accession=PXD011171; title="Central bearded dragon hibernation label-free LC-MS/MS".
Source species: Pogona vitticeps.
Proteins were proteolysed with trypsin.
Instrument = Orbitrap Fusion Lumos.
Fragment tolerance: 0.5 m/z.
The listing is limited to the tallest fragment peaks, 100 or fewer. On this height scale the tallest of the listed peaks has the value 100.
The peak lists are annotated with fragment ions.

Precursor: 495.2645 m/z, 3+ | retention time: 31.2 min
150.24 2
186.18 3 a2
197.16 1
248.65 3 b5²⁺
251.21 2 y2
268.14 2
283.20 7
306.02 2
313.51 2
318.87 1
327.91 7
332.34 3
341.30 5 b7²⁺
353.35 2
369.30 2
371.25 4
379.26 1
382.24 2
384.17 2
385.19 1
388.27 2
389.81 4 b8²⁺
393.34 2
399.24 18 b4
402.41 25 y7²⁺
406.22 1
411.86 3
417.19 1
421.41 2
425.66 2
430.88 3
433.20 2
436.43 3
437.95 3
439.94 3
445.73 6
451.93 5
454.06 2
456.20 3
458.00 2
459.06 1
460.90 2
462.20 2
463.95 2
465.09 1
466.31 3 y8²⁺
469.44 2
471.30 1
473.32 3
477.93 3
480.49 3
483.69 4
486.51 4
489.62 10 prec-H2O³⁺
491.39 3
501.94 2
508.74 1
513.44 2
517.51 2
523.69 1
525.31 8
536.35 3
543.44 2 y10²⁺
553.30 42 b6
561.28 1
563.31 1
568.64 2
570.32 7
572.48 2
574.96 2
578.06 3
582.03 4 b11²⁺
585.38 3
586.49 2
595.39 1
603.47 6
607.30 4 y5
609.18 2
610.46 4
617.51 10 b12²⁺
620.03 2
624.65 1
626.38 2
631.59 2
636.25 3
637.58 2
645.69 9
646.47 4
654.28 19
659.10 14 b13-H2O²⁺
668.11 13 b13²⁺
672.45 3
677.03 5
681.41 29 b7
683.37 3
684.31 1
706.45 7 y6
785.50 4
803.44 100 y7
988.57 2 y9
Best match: GRNAPGKPVREATM
Assignment confidence: near certain
Theoretical neutral mass: 1482.7725 Da | Backbone bonds with an ion: 9 of 13 | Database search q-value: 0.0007 | Protein match: Dystrophin (DMD, A0ABM5FY71) | Species: Pogona vitticeps | Measured neutral mass: 1482.772 Da